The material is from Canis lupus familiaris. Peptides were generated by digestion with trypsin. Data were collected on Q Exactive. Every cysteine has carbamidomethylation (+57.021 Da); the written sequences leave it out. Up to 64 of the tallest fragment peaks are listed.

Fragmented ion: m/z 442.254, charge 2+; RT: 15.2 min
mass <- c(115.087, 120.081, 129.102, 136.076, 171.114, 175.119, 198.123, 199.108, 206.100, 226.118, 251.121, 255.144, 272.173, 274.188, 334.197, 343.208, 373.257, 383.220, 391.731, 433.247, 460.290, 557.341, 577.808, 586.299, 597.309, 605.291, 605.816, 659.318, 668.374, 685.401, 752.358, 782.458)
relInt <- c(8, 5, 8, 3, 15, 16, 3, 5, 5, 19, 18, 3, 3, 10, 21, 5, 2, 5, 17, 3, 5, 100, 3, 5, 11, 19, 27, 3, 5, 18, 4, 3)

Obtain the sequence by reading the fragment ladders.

Taking the precursor at m/z 442.254 with its charge of 2+, we get a neutral mass of 882.493 Da.

y series, C-terminal end first, starting from the mass of water plus a proton (19.018):
y1 175.119: +156.101 = R
y2 274.188: +99.069 = V
y3 373.257: +99.069 = V
y4 460.290: +87.033 = S
y5 557.341: +97.051 = P
y6 685.401: +128.060 = Q
y7 782.458: +97.057 = P
Spacing between the final y ion and MH+: 101.04 = T

The assignment is TPQPSVVR, and calculation gives its mass as 882.492 Da.

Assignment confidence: very strong, 99%
Assignments:
171.114: a2
175.119: y1
198.123: int(PQ-CO)
199.108: b2
226.118: int(PQ)
274.188: y2
334.197: y6-H2O++
343.208: y6++
373.257: y3
383.220: y7-NH3++
391.731: y7++
433.247: precursor-H2O++
460.290: y4
557.341: y5
668.374: y6-NH3
685.401: y6
782.458: y7